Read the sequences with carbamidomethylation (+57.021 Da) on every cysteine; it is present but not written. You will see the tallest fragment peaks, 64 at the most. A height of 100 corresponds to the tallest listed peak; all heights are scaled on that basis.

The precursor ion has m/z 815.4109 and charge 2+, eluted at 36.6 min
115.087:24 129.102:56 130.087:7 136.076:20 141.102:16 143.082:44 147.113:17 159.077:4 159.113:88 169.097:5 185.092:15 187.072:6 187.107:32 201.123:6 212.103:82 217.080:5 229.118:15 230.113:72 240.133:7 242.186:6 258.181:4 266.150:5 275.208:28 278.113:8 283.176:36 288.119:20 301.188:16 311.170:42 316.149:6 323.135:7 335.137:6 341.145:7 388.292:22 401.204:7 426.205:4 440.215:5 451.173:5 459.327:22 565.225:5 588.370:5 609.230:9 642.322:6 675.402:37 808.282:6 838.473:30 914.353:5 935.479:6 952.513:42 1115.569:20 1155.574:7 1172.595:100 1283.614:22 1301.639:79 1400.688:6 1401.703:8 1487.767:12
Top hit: no confident match
Observed mass: 1628.807 Da

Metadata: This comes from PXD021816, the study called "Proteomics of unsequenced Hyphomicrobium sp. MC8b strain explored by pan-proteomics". The sample originates from Hyphomicrobium sp. MC8b. Experimental condition: strain: MC8b; material: cells; medium: mineral minimal medium; time: exponential phase; genome: PRJEB40967. Digestion was done with trypsin. Spectrometer: Q Exactive HF.